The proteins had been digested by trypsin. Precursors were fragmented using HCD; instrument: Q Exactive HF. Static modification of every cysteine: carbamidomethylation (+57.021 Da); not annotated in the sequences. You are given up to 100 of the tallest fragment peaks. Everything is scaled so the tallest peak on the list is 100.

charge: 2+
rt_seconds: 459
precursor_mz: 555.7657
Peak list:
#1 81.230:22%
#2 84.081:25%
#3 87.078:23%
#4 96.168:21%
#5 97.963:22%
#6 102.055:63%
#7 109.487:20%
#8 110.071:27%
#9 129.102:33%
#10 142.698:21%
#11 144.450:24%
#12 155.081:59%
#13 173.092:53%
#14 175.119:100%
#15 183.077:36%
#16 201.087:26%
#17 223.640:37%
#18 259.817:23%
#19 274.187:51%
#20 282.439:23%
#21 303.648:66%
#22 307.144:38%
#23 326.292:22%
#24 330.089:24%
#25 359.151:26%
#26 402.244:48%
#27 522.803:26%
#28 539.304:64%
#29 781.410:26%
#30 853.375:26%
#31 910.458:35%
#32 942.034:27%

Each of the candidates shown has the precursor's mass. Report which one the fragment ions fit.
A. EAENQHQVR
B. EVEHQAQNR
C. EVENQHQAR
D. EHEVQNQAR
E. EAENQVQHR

EAENQHQVR (A).

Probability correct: 0.99
Fragment annotation:
a(1)	102.055
immonium H	110.071
a(2)	173.092
y(1)	175.119
b(2)-H2O	183.077
b(2)	201.087
y(2)	274.187
y(3)	402.244
y(4)	539.304
y(6)	781.410
y(7)	910.458